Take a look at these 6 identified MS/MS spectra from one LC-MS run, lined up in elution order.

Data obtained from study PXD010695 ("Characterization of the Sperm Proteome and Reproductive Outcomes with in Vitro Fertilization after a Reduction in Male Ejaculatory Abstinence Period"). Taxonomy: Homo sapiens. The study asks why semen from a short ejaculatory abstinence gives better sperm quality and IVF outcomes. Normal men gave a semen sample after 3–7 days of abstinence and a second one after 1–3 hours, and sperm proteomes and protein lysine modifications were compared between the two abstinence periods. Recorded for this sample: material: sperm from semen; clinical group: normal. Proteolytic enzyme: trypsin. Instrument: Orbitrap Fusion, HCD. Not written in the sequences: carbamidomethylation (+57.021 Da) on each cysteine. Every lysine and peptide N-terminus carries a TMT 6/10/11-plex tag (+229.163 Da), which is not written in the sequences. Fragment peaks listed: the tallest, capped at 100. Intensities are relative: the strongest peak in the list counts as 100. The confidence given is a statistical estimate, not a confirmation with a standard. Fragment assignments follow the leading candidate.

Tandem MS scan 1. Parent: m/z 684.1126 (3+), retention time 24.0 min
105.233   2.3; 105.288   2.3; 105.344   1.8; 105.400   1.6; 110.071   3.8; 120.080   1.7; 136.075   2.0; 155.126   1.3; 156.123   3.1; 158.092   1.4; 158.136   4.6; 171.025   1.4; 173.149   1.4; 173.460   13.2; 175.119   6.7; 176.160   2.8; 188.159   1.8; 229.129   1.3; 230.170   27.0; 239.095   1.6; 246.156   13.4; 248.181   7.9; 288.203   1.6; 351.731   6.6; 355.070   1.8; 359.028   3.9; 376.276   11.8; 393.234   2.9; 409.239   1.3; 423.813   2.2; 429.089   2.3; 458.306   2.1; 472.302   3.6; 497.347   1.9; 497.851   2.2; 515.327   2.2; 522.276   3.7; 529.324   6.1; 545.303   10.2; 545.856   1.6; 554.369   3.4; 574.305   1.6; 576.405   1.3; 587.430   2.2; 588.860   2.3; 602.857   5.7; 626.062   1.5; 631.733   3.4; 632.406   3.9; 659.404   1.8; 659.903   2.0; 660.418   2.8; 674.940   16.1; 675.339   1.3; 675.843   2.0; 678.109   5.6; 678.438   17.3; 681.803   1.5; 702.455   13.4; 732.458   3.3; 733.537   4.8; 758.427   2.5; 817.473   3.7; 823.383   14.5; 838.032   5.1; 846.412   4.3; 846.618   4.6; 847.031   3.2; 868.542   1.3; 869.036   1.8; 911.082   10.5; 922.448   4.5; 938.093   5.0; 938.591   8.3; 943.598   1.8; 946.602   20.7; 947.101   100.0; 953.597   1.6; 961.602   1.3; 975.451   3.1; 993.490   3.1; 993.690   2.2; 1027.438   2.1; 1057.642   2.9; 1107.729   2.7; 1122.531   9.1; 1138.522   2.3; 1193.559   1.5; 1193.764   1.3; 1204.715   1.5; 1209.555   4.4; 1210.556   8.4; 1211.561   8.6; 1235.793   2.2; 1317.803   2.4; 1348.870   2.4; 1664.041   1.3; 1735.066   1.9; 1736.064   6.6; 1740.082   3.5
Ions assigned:
230.170,intact tag
678.438,precursor-NH3+++
674.940,y7++
702.455,b2
376.276,y1
351.731,b2++
529.324,b5++
602.857,b6++
678.109,precursor-H2O+++
838.032,b8++
733.537,y2
846.618,y3
472.302,b4++
554.369,y5++
732.458,y8++
1057.642,b5
1107.729,y5
1317.803,b7
1348.870,y7
423.813,y3++
497.851,y4++ isotope
587.430,b1
1235.793,y6
993.690,y4
659.903,b7++ isotope
497.347,y4++
943.598,b4
659.404,b7++
120.080,imm F
545.856,y5-NH3++
1204.715,b6
Peptide: KDLQNFLKK
Match confidence: 99%
Modified residues: only the fixed ones
Matched intensity: 31%
Organism: Homo sapiens
Stretches of unproven order: none

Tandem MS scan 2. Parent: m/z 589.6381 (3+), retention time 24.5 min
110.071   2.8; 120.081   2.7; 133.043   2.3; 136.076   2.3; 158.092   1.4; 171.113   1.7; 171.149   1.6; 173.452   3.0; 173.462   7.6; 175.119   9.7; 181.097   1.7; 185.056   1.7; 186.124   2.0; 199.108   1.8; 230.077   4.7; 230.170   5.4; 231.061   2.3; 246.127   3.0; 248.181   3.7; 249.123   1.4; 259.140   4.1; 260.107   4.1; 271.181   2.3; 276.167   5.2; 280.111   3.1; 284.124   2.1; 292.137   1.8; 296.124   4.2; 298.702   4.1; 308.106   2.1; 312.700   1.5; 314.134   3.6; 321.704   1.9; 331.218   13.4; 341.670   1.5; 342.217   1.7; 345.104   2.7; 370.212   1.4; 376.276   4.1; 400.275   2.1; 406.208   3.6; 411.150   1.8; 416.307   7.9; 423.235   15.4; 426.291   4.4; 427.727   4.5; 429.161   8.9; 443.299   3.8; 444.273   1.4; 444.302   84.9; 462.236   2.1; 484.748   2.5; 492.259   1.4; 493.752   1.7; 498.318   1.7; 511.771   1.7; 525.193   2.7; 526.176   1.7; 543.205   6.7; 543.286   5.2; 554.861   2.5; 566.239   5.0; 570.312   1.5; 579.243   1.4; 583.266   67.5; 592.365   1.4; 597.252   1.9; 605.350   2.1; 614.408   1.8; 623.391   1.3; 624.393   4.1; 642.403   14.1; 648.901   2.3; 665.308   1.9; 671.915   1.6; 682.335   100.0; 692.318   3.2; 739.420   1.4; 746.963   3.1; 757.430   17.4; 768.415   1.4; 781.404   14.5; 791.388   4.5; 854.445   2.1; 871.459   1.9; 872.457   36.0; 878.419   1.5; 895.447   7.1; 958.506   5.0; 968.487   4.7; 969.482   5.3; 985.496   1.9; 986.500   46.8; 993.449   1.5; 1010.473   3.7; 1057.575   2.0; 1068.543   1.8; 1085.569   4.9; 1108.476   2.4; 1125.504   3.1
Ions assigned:
682.335,y5
444.302,b2
583.266,y4
986.500,b7
872.457,b6
757.430,b5
423.235,y3
781.404,y6
642.403,b4
331.218,b1
175.119,y1
429.161,int PTDD
416.307,a2
895.447,y7
543.205,int PTDDN
230.170,intact tag
969.482,b7-NH3
276.167,y2
958.506,a7
566.239,y4-NH3
1085.569,b8
230.077,int DN
968.487,b7-H2O
426.291,b2-H2O
296.124,int PTD-H2O
624.393,b4-H2O
259.140,y2-NH3
260.107,int VC
1010.473,y8
314.134,int PTD
406.208,y3-NH3
1125.504,y9
280.111,int CF-CO
120.081,imm F
345.104,int DDN
1108.476,y9-NH3
231.061,int DD
133.043,imm C(cam)
854.445,b6-H2O
308.106,int CF
1057.575,a8
665.308,y5-NH3
292.137,y4++
1068.543,b8-NH3
614.408,a4
199.108,int PT
171.113,int PT-CO
181.097,int PT-H2O
993.449,y8-NH3
341.670,y5++
878.419,y7-NH3
739.420,b5-H2O
158.092,y1-NH3
249.123,int FT
Peptide: TIPTDDNVVCFTR
Match confidence: 99%
Modified residues: only the fixed ones
Matched intensity: 83%
Organism: Homo sapiens
Stretches of unproven order: P3-T4

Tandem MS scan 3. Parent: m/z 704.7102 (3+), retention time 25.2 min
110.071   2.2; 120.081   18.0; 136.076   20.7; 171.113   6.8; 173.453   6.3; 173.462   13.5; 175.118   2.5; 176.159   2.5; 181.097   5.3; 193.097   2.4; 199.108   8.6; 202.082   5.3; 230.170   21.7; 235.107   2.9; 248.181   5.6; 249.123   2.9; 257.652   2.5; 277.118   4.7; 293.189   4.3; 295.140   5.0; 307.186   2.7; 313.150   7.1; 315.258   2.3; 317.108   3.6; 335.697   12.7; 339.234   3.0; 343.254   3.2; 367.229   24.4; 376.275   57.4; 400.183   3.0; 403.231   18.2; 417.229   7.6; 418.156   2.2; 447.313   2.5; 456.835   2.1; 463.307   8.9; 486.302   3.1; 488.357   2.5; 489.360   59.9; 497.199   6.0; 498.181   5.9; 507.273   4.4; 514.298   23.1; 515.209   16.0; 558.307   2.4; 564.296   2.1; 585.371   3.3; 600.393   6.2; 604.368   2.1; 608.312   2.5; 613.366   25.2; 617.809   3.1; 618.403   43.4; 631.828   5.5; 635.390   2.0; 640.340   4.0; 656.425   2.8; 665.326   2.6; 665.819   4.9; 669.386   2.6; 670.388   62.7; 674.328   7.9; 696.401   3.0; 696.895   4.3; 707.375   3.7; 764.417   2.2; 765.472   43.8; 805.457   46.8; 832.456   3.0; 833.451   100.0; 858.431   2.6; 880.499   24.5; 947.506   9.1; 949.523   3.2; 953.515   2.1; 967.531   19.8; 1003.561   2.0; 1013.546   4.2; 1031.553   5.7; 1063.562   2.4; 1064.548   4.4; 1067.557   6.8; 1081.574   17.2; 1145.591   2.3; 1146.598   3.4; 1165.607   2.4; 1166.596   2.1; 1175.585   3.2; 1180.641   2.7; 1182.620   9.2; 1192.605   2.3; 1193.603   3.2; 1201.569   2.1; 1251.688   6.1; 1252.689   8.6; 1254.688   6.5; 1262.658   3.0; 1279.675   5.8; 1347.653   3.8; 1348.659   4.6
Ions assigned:
833.451,b5
670.388,b4
489.360,y2
376.275,y1
805.457,a5
765.472,y4
618.403,y3
613.366,b3
880.499,y5
367.229,b1
514.298,b2
230.170,intact tag
136.076,imm Y
967.531,y6
120.081,imm F
1081.574,y7
515.209,int PTNSD
335.697,b4++
1182.620,y8
199.108,int PT
674.328,b10++
417.229,b5++
313.150,int PTN
171.113,int PT-CO
600.393,y3-H2O
1279.675,y9
1031.553,b7
631.828,y9-NH3++
202.082,int NS
181.097,int PT-H2O
295.140,int PTN-H2O
665.819,b10-NH3++
277.118,int FE
1348.659,b10 isotope
507.273,b7-H2O++
1064.548,y7-NH3
1013.546,b7-H2O
640.340,y9++
1347.653,b10
317.108,int NSD
585.371,a3
949.523,y6-H2O
486.302,a2
1262.658,y9-NH3
400.183,int PTNS
339.234,a1
249.123,int FE-CO
307.186,b3++
665.326,b10-H2O++
257.652,b2++
1063.562,y7-H2O
1145.591,b8
110.071,imm H
418.156,int TNSD
564.296,b8-H2O++
1003.561,a7
Peptide: HFVGYPTNSDFELK
Match confidence: 99%
Modified residues: only the fixed ones
Matched intensity: 81%
Organism: Homo sapiens
Stretches of unproven order: none

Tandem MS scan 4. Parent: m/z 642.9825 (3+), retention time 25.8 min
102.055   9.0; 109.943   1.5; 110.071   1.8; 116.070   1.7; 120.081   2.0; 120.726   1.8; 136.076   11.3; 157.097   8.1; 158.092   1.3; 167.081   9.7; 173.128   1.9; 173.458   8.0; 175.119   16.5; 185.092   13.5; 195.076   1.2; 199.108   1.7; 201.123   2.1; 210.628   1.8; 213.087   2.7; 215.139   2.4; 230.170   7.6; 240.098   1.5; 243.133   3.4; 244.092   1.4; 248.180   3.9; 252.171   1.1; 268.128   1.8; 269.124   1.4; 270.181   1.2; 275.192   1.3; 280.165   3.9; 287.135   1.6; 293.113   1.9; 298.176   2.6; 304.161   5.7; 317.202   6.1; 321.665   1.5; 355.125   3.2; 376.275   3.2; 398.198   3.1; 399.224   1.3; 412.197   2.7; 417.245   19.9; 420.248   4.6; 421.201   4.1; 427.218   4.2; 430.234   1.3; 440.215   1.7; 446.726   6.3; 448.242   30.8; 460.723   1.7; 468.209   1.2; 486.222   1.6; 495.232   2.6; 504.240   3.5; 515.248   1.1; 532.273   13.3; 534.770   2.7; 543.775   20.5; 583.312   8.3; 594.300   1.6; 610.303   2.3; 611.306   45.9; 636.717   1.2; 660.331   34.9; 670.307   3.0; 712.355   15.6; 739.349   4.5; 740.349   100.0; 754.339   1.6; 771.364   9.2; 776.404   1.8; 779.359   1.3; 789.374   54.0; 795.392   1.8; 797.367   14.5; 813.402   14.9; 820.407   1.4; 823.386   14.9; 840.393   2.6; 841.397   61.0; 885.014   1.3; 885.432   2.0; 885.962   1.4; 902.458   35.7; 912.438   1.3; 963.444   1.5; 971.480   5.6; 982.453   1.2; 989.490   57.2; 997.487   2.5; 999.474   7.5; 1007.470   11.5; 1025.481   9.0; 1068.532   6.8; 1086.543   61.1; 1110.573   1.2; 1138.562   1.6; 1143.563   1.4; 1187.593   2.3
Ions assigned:
740.349,b4
1086.543,y9
841.397,b5
989.490,y8
789.374,y6
611.306,b3
902.458,y7
660.331,y5
448.242,b2
543.775,y9++
417.245,y3
175.119,y1
712.355,a4
823.386,b5-H2O
813.402,a5
797.367,y13-NH3++
185.092,int PS
532.273,y4
1007.470,b7-H2O
136.076,imm Y
167.081,int PS-H2O
771.364,y6-H2O
1025.481,b7
102.055,imm E
583.312,a3
157.097,int PS-CO
230.170,intact tag
1068.532,y9-H2O
317.202,b1
304.161,y2
971.480,y8-H2O
420.248,a2
427.218,int PSLE
280.165,int PSL-H2O
243.133,int LE
670.307,int PSLEQD
534.770,y9-H2O++
298.176,int PSL
997.487,a7
215.139,int LE-CO
1187.593,y10
201.123,int SL
885.432,y7-NH3
293.113,int YE
173.128,int SL-CO
199.108,int TP
486.222,int LEQD
594.300,y10++
287.135,y2-NH3
1138.562,b8
321.665,y5-H2O++
244.092,int QD
430.234,b2-H2O
399.224,int TPSL
158.092,y1-NH3
1110.573,a8
515.248,y4-NH3
Peptide: SMYETPSLEQDLER
Match confidence: 99%
Modified residues: only the fixed ones
Matched intensity: 89%
Organism: Homo sapiens
Stretches of unproven order: none

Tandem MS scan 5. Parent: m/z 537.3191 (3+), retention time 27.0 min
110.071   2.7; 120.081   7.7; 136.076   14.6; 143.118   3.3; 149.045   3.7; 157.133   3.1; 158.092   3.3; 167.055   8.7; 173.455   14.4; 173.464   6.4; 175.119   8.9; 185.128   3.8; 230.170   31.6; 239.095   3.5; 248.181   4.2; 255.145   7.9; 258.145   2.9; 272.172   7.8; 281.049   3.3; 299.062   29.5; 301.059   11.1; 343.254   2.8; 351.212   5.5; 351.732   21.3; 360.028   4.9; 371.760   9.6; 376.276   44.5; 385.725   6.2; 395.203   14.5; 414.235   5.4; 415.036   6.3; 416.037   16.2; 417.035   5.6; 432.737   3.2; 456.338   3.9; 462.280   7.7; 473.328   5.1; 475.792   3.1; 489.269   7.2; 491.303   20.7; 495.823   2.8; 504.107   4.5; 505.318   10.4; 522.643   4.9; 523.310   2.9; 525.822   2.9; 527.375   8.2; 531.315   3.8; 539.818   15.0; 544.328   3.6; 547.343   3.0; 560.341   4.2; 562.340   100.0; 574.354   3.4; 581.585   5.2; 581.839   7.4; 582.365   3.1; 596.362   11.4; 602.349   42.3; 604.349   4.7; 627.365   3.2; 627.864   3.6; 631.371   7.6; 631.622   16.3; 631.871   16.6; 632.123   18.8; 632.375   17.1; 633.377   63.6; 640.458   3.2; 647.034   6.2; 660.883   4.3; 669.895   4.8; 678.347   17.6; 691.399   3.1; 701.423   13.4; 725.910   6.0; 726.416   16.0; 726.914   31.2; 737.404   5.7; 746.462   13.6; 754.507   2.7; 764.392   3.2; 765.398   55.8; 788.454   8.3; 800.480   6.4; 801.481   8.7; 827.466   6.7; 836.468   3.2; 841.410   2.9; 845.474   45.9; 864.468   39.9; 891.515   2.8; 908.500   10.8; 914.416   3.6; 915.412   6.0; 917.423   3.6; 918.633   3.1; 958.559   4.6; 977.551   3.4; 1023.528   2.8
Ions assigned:
230.170,intact tag
351.732,b2++
539.818,b5++
596.362,b6++
908.500,y7
175.119,y1
255.145,y2-NH3
272.172,y2
120.081,imm F
669.895,b7++
531.315,precursor-H2O+++
158.092,y1-NH3
475.792,b4++
1023.528,y8
Peptide: KDFTQLFPR
Match confidence: 90%
Modified residues: only the fixed ones
Matched intensity: 13%
Organism: Homo sapiens
Stretches of unproven order: F3-T4
Probable co-eluting peptide: SGDLYVLAADK (3+), giving y1 376.276, y2 491.303, y3 562.340, y4 633.377, y5 746.462, b5 765.398, b6 864.468, b7 977.551

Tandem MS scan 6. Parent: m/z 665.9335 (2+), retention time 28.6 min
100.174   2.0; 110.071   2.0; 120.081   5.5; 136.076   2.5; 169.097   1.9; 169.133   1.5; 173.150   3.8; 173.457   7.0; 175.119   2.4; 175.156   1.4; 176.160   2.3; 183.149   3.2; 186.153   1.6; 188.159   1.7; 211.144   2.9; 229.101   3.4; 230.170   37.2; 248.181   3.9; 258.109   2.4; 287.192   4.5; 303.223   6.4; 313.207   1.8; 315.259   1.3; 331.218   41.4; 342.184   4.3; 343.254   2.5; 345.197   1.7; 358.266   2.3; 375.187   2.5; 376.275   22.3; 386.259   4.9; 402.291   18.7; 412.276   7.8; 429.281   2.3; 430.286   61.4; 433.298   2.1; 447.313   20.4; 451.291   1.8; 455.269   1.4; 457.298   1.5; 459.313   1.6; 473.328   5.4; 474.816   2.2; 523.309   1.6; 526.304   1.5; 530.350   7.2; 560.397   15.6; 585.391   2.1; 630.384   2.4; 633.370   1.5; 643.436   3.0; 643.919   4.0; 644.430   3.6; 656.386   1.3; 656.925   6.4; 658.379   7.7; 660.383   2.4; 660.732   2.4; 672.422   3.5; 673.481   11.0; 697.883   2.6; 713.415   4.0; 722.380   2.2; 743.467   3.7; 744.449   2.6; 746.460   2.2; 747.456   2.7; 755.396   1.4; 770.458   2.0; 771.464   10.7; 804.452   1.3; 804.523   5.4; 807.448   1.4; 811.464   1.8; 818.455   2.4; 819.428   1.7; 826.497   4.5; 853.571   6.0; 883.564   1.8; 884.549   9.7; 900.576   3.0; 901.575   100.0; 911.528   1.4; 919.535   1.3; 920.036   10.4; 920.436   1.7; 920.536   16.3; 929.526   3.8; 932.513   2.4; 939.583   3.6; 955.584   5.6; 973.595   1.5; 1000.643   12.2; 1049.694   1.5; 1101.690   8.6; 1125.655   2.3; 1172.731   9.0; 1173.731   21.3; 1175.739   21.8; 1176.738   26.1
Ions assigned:
901.575,y6
430.286,b2
331.218,b1
230.170,intact tag
376.275,y1
447.313,y2
402.291,a2
560.397,y3
1000.643,y7
673.481,y4
771.464,b5
884.549,b6
412.276,b2-H2O
658.379,b4
656.925,precursor-H2O++
303.223,a1
955.584,b7
804.523,y5
342.184,int PML
743.467,a5
229.101,int PM
630.384,a4
358.266,y1-H2O
451.291,y6++
526.304,int PMLLA
455.269,int PMLL
Peptide: TVPMLLAK
Match confidence: 99%
Modified residues: only the fixed ones
Matched intensity: 59%
Organism: Homo sapiens
Stretches of unproven order: none